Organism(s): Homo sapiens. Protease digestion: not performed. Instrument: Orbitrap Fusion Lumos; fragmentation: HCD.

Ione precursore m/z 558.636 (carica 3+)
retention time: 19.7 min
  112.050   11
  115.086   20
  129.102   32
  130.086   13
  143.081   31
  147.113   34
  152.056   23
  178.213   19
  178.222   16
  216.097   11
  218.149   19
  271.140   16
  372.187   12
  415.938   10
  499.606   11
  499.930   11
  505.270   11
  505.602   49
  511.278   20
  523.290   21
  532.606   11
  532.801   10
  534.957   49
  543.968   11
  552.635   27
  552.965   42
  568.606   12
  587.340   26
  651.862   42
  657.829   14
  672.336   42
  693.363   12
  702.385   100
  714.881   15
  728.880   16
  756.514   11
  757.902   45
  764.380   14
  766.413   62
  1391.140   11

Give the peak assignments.
147.113 [y1], 218.149 [y2], 523.290 [y10(2+)], 587.340 [y11(2+)], 651.862 [y12(2+)], 702.385 [y13(2+)], 766.413 [y14(2+)], 511.278 [y14(3+)], 534.957 [y15(3+)], 143.081 [b2], 271.140 [b3], 372.187 [b4], 672.336 [b13(2+)], 728.880 [b14(2+)], 129.102 [y1-H2O], 130.086 [y1-NH3], 757.902 [y14-NH3(2+)], 115.086 [a2], 552.635 [prec-H2O(3+)], 552.965 [prec-NH3(3+)], 216.097 [internal QS]

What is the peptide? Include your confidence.
AAQTEKGGRTQSQLAK (0.99)